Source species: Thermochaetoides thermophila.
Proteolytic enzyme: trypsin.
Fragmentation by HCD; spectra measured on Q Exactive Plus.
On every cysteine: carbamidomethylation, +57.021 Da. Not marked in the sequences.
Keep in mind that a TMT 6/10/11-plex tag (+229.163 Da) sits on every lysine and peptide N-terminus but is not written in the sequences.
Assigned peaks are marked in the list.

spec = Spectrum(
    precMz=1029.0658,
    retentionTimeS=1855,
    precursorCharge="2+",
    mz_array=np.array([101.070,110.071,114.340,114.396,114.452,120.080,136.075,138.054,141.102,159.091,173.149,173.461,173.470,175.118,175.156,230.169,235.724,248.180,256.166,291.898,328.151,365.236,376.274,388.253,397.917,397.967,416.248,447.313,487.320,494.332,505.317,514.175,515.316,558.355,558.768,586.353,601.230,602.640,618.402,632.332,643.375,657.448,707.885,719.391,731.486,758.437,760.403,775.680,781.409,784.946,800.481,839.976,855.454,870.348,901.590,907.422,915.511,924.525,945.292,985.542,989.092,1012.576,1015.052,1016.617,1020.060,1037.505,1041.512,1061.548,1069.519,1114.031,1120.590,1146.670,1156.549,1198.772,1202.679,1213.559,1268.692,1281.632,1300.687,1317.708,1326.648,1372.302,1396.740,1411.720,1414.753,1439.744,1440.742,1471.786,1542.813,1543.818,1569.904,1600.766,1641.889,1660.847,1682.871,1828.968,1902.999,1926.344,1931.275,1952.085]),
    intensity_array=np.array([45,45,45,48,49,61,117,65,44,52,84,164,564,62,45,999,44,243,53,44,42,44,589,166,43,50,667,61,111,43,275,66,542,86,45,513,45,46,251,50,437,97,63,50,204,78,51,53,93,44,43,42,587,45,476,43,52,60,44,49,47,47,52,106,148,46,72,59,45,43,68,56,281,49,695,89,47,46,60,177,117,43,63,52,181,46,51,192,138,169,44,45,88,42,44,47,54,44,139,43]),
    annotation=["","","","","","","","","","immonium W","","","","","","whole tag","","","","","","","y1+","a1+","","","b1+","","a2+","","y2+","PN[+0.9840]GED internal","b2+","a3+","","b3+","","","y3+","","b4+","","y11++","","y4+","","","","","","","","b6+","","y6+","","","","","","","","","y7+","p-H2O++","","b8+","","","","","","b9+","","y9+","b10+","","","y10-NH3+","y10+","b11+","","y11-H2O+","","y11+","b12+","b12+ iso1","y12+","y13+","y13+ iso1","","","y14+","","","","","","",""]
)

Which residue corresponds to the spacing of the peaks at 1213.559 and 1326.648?
Observed 113.089, residue mass 113.084, matched to leucine or isoleucine (L/I).

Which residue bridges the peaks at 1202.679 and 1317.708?
For a gap of 115.029, the match is asparagine (N) with deamidation, with residue mass 115.027.

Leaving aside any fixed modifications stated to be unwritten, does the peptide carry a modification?
Yes, it has deamidation on N6.

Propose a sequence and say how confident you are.
WVAGPN[+0.9840]GEDGLLLEK (99%)

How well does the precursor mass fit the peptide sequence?
Error in ppm: -3.7 (calculated m/z 1029.0696).

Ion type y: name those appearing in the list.
y1, y2, y3, y4, y6, y7, y9, y10, y11, y12, y13 and y14.

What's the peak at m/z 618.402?
The annotation at m/z 618.402 is y3+, which stands for the last 3 residues (LEK), charge 1+.